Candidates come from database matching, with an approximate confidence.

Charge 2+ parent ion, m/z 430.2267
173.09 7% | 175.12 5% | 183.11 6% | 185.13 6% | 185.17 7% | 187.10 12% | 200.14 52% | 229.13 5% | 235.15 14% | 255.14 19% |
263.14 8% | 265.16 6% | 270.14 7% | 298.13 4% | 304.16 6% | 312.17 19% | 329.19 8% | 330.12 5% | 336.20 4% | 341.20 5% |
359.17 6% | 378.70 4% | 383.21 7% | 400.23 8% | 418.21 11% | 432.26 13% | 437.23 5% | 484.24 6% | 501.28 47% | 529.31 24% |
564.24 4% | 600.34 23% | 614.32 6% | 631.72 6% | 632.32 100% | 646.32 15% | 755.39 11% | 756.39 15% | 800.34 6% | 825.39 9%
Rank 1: NIMTAGPR [99%]
Mods: none | Molecular formula: C35H62N12O11S | Calculated monoisotopic mass: 858.4382 Da | Precursor error: +0.8 ppm | Matched intensity: 49% | Bonds covered: 5 of 7 | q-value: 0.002 | Source protein: Catalase (Cat, P04762) | Position in protein: 40-47 | Measured neutral mass: 858.439 Da | Specificity: one end was not made by the enzyme
Peaks accounted for: 175.12 = y1, 329.19 = y3, 400.23 = y4, 501.28 = y5, 632.32 = y6, 359.17 = b3, 312.17 = y3-NH3, 383.21 = y4-NH3, 614.32 = y6-H2O, 200.14 = a2

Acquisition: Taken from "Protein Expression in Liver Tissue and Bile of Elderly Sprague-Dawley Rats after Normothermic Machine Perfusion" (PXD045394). The origin of the sample is Rattus norvegicus. Experimental condition: strain: Sprague-Dawley; material: liver tissue. The protein sample was treated with trypsin for digestion. What were the spectra measured on? impact II.